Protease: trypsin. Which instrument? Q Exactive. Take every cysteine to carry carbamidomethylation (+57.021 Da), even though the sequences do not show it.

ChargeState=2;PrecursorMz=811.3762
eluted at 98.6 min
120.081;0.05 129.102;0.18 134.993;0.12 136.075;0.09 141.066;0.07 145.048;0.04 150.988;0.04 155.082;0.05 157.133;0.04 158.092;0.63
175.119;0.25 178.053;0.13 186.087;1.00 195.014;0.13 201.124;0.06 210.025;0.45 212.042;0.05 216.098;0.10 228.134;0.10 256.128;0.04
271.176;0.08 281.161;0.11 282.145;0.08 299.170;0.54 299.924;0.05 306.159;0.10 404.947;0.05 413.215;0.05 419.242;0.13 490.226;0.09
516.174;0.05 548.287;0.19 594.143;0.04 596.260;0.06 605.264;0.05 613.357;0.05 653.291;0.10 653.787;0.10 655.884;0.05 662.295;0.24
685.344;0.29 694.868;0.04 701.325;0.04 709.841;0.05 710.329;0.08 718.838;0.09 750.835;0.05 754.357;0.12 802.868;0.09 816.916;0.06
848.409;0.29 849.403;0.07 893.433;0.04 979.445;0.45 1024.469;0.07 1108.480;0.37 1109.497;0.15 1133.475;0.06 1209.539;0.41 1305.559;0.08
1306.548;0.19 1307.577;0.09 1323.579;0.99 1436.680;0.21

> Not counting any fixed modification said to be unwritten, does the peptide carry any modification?
Nope.

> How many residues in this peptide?
It has 13 residues.

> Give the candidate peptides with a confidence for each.
NAINTEMYHEIMR
Estimated confidence: confident

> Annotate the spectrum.
175.119 (y1); 306.159 (y2); 419.242 (y3); 548.287 (y4); 685.344 (y5); 848.409 (y6); 979.445 (y7); 490.226 (y7++); 1108.480 (y8); 1209.539 (y9); 605.264 (y9++); 1323.579 (y10); 662.295 (y10++); 1436.680 (y11); 718.838 (y11++); 754.357 (y12++); 186.087 (b2); 299.170 (b3); 413.215 (b4); 596.260 (y9-H2O++); 1305.559 (y10-H2O); 1306.548 (y10-NH3); 653.291 (y10-H2O++); 653.787 (y10-NH3++); 709.841 (y11-H2O++); 710.329 (y11-NH3++); 281.161 (b3-H2O); 282.145 (b3-NH3); 158.092 (a2); 271.176 (a3); 802.868 (parent-NH3++); 216.098 (internal-NT); 228.134 (internal-IN); 136.075 (Y immonium)

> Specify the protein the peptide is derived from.
Enoyl-CoA delta isomerase 2 (ECI2, O75521, Homo sapiens), residues 162 to 174.

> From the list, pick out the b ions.
b2, b3 and b4.